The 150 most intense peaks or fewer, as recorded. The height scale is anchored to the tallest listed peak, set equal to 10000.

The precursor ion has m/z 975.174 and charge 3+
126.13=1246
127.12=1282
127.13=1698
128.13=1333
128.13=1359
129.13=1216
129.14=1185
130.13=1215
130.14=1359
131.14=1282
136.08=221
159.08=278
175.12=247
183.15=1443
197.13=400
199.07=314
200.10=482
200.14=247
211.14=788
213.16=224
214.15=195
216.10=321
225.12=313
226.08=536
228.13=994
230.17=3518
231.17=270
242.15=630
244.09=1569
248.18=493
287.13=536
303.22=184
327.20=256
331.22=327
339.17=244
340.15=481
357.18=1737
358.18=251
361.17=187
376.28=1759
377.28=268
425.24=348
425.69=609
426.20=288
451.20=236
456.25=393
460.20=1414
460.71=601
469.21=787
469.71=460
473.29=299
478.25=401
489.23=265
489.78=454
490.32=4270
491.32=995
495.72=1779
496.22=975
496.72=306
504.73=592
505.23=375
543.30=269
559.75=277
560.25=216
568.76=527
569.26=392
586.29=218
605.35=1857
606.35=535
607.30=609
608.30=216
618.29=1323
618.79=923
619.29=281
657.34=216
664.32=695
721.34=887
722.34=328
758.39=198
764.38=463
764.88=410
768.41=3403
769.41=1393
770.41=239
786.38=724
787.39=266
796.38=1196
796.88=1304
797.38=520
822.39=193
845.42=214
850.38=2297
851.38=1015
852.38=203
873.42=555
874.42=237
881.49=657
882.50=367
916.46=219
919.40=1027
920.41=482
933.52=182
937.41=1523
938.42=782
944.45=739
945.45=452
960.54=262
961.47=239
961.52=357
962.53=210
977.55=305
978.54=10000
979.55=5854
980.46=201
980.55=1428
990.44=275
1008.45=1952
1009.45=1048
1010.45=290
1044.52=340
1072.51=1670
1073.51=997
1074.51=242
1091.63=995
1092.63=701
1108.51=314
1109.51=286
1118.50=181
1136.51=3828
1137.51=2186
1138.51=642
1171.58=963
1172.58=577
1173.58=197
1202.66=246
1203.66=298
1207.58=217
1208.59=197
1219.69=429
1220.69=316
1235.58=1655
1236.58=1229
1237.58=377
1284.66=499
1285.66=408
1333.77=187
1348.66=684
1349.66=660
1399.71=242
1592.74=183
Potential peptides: {"[TMT6plex]-TM[Oxidation]EGGESAQVLNELQIPIYDNK[TMT6plex]": 0.99}
Calculated mass: 2922.5050 Da; Bond coverage: 19 of 21; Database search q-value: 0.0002; Measured neutral mass: 2922.500 Da
What each peak is: y1 376.28, y2 490.32, y3 605.35, y4 768.41, y5 881.49, y6 978.54, y6^2+ 489.78, y7 1091.63, y8 1219.69, b1 331.22, b2 478.25, b3 607.30, b4 664.32, b5 721.34, b6 850.38, b7 937.41, b8 1008.45, b9 1136.51, b10 1235.58, b11 1348.66, y2-NH3 473.29, y6-H2O 960.54, y6-NH3 961.52, y8-NH3 1202.66, b3-CH4SO 543.30, b5-CH4SO 657.34, b6-CH4SO 786.38, b7-CH4SO 873.42, b7-H2O 919.40, b8-CH4SO 944.45, b8-H2O 990.44, b9-CH4SO 1072.51, b9-H2O 1118.50, b10-CH4SO 1171.58, b11-CH4SO 1284.66, a1 303.22, a6 822.39, a9 1108.51, a10 1207.58, internal SA 159.08, internal IP-CO 183.15, internal AQ 200.10, internal QV-CO 200.14, internal IP 211.14, internal VL 213.16, internal LQ-CO 214.15, internal NE-CO 216.10, internal NE-H2O 226.08, internal QV 228.13, internal LQ 242.15, internal NE 244.09, internal SAQ 287.13, internal VLN 327.20, internal LNE-H2O 339.17, internal LNE 357.18, internal VLNE 456.25, internal PIYD 489.23, Y immonium 136.08, whole tag 230.17, reporter ion 126.13, reporter ion 127.12, reporter ion 127.13, reporter ion 128.13, reporter ion 128.13, reporter ion 129.13, reporter ion 129.14, reporter ion 130.13, reporter ion 130.14, reporter ion 131.14, whole tag M+1 231.17, internal LNE M+1 358.18, y1 M+1 377.28, y2 M+1 491.32, y3 M+1 606.35, b3 M+1 608.30, b5 M+1 722.34, y4 M+1 769.41, y4 M+2 770.41, b6-CH4SO M+1 787.39, b6 M+1 851.38, b6 M+2 852.38, b7-CH4SO M+1 874.42, y5 M+1 882.50, b7-H2O M+1 920.41, b7 M+1 938.42, b8-CH4SO M+1 945.45, y6-NH3 M+1 962.53, y6 M+1 979.55, y6 M+2 980.55, b8 M+1 1009.45, b8 M+2 1010.45, b9-CH4SO M+1 1073.51, b9-CH4SO M+2 1074.51, y7 M+1 1092.63, a9 M+1 1109.51, b9 M+1 1137.51, b9 M+2 1138.51, b10-CH4SO M+1 1172.58, b10-CH4SO M+2 1173.58, y8-NH3 M+1 1203.66, a10 M+1 1208.59, y8 M+1 1220.69, b10 M+1 1236.58, b10 M+2 1237.58, b11-CH4SO M+1 1285.66, b11 M+1 1349.66

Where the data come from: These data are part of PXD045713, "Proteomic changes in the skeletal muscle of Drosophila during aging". Sample from Drosophila melanogaster. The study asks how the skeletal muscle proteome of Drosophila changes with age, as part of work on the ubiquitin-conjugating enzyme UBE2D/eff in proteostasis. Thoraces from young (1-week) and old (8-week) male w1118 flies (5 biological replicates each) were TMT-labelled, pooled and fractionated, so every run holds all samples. Sample details: run type: fraction series; strain: w1118; material: thorax (skeletal muscle), male; mixed conditions: age 1 week and 8 weeks; fraction: 12. Proteolytic enzyme: trypsin. Fragment spectra were generated by HCD and measured on Orbitrap Fusion.